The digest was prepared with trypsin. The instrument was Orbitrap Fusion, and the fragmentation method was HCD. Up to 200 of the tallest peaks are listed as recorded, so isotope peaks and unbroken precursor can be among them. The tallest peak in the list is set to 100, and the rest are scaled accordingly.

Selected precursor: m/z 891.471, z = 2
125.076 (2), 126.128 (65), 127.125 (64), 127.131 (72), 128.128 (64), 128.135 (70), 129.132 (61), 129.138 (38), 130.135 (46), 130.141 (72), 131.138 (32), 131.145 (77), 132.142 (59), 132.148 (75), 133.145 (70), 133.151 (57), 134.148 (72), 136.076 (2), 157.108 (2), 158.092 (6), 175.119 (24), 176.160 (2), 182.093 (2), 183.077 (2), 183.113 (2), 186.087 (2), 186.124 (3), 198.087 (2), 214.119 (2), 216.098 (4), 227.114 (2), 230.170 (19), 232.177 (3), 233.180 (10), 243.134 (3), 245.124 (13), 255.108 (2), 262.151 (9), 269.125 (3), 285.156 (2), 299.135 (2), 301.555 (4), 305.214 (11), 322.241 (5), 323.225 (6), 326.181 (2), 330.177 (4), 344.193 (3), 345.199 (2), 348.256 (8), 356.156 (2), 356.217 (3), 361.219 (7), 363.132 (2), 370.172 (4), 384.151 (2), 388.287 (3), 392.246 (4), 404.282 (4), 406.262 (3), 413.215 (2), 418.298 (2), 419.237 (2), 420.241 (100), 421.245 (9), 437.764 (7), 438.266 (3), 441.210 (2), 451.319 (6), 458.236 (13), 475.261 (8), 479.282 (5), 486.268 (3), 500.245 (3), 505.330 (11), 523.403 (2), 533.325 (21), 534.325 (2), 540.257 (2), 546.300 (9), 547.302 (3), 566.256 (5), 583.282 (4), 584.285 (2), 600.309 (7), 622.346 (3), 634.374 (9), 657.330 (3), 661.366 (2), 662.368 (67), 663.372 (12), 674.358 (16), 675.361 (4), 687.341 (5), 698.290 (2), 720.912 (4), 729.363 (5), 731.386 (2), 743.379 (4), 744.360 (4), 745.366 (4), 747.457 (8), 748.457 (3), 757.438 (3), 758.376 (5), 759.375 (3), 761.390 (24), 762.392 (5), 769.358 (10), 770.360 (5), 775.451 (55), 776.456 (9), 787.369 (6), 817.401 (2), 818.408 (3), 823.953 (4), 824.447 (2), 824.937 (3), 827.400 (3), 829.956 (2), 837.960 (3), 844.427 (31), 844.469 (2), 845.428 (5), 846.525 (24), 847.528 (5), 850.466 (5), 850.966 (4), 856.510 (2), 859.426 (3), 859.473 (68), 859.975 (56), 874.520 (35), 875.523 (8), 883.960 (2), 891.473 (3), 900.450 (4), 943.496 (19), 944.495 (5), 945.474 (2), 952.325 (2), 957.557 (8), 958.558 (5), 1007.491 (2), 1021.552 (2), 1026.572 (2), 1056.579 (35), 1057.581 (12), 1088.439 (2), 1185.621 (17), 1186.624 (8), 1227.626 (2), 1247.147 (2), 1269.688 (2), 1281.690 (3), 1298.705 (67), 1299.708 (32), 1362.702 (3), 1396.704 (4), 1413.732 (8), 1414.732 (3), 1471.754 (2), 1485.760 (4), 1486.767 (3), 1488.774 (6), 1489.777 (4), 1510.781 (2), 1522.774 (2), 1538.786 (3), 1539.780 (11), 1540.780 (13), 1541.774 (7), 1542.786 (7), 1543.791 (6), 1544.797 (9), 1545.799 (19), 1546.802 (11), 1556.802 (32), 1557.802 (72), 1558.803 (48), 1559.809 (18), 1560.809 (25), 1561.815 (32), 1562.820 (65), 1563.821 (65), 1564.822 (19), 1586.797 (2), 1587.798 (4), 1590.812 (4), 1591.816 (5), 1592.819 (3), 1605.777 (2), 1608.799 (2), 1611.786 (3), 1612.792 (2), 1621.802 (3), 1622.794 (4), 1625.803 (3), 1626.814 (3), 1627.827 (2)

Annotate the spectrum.
420.241 [b1] | 131.145 [tag reporter] | 132.148 [tag reporter] | 127.131 [tag reporter] | 134.148 [tag reporter] | 130.141 [tag reporter] | 133.145 [tag reporter] | 128.135 [tag reporter] | 859.473 [precursor-64(2+)] | 1298.705 [y12-64] | 662.368 [b3] | 126.128 [tag reporter] | 128.128 [tag reporter] | 127.125 [tag reporter] | 129.132 [tag reporter] | 132.142 [tag reporter] | 133.151 [tag reporter] | 859.975 [precursor-64(2+)+i] | 775.451 [b4] | 130.135 [tag reporter] | 129.138 [tag reporter] | 1056.579 [y10-64] | 874.520 [b5] | 131.138 [tag reporter] | 1299.708 [y12-64+i] | 844.427 [y8-64] | 846.525 [a5] | 175.119 [y1] | 761.390 [y7] | 533.325 [b2] | 943.496 [y9-64] | 1185.621 [y11-64] | 674.358 [y6] | 458.236 [y4-17] | 245.124 [y2-17] | 663.372 [b3+i] | 1057.581 [y10-64+i] | 305.214 [tag ion] | 505.330 [a2] | 776.456 [b4+i] | 262.151 [y2] | 634.374 [a3] | 546.300 [y5] | 421.245 [b1+i] | 747.457 [a4] | 475.261 [y4] | 957.557 [b6-64] | 1186.624 [y11-64+i] | 875.523 [b5+i] | 361.219 [y3] | 158.092 [y1-17] | 762.392 [y7+i] | 958.558 [b6-64+i] | 845.428 [y8-64+i] | 944.495 [y9-64+i] | 1591.816 [b12-17+i] | 847.528 [a5+i] | 675.361 [y6+i] | 743.379 [y7-18] | 744.360 [y7-17] | 392.246 [a1] | 1590.812 [b12-17] | 657.330 [y6-17] | 891.473 [precursor(2+)] | 748.457 [a4+i] | 356.217 [internal-IEL] | 757.438 [b4-18] | 1362.702 [y12] | 344.193 [y3-17] | 547.302 [y5+i] | 1592.819 [b12-17+2i] | 157.108 [y1-18] | 534.325 [b2+i] | 1007.491 [y9] | 1021.552 [b6] | 363.132 [internal-M(ox)SQ] | 285.156 [internal-ANV] | 856.510 [b5-18] | 413.215 [internal-QANV]

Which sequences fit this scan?
(tmtpro)-DIELVM(ox)SQANVSR
How sure: 99%

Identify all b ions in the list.
b1, b2, b3, b4, b5 and b6.